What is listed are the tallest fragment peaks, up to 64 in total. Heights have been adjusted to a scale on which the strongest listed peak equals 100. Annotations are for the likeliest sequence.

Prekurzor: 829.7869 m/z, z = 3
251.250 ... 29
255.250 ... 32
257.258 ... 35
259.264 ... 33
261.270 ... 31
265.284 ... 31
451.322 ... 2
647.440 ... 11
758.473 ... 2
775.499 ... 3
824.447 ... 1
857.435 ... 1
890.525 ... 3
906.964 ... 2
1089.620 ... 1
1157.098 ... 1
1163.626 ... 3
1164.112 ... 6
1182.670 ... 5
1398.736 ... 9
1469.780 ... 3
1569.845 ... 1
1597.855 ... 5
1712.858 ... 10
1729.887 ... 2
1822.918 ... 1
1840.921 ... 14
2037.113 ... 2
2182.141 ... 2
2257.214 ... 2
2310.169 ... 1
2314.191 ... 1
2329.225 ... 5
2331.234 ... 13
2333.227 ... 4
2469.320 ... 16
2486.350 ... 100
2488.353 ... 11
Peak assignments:
y1 451.322
y3 647.440
y4-NH3 758.473
y4 775.499
y5 890.525
y7 1089.620
b5 1182.670
b7 1398.736
b8 1469.780
b10 1712.858
b11-H2O 1822.918
b11 1840.921
Suggested sequence: (+304.21)-EK(+304.21)SNDTDAQDQPVK(+304.21)
Match confidence: firm
Modified residues: a TMTpro tag on the N-terminus, a TMTpro tag on K2 and a TMTpro tag on K14 | Chemical formula: C87[13C]21H178N22[15N]6O37 | Calculated mass: 2486.3434 Da | Precursor error: -1.8 ppm | Explained intensity: 15% | Neutral mass: 2486.339 Da | Stretches of unproven order: E1-D5, T6-D7, P12-V13

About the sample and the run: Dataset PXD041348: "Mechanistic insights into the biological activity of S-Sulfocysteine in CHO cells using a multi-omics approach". Sample source (organism): Cricetulus griseus. The study examines how S-sulfocysteine, a cysteine derivative used in feeds, is taken up and metabolized by antibody-producing CHO-K1 GS cells during a fed-batch process. Cells fed cysteine or S-sulfocysteine were sampled over culture days for metabolomics and TMT-based proteomics. These runs are high-pH fractions of one TMT-multiplexed day-10 proteome sample. Sample conditions: run type: fraction series; strain: CHO-K1 GS; material: cells; extract: tryptic peptides, high pH reversed-phase fraction; fraction: fraction 2. Digestion of the proteins employed trypsin. Data acquired on timsTOF Pro.